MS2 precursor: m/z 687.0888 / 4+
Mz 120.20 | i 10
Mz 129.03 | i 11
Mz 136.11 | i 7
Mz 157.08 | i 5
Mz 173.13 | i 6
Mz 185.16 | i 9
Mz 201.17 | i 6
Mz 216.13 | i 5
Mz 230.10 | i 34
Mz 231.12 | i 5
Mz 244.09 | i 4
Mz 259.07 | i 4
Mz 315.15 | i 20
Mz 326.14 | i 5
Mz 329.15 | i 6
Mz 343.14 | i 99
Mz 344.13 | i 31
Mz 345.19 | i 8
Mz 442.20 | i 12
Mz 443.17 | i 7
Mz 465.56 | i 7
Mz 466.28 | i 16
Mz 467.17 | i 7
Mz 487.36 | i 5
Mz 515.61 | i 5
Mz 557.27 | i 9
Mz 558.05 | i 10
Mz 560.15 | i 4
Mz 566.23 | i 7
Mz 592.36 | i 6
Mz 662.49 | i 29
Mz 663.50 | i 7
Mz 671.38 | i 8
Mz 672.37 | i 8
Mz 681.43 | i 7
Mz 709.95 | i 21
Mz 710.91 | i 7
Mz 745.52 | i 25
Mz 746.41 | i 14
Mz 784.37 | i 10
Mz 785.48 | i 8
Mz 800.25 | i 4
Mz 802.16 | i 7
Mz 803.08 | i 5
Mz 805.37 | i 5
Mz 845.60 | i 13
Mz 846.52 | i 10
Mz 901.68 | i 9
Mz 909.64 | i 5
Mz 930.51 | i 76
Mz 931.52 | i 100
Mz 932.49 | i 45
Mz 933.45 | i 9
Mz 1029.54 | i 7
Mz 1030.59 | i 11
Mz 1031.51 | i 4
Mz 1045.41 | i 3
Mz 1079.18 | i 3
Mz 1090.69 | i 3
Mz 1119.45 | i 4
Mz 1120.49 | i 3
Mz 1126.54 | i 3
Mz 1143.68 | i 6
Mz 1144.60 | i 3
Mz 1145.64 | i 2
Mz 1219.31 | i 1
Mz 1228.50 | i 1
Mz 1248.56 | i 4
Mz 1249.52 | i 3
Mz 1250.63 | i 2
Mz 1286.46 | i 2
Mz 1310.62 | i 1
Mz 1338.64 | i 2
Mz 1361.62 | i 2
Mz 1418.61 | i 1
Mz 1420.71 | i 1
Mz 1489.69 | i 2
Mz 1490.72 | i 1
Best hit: VGFYVNTFQSIAGLEENFHKEMGK, very high
Mods: none; Elemental formula: C125H185N31O37S; Precursor mass error: -0.3 ppm; Explained intensity: 23%; Cleavages seen: 11 of 23; Organism: Xenopus laevis
Identified fragments:
imm. F: 120.20
a2 or y1-H2O: 129.03
imm. Y: 136.11
b2: 157.08
y15-H2O^3: 558.05
b5: 566.23
y5: 592.36
b6-H2O: 662.49
b6-H2O iso1: 663.50
y11^2: 681.43
y12^2: 709.95
y13^2: 745.52
y14^2: 802.16
y15^2: 845.60
y16^2: 909.64
y19^2: 1090.69
y9: 1119.45
y9 iso1: 1120.49
b10-NH3: 1126.54
b10: 1143.68
b10 iso1: 1144.60
y10: 1248.56
y10 iso1: 1249.52
y11: 1361.62
y12: 1418.61
y13: 1489.69
y13 iso1: 1490.72

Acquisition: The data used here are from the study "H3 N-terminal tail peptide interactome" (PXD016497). organism=Xenopus laevis. Conditions of this sample: material: egg extract; extract: biotinylated H3.3 N-terminal tail peptide pull-down, streptavidin beads. Digestion: trypsin. Acquisition: HCD on Orbitrap Fusion. Expect fragment mass errors of up to 0.5 m/z.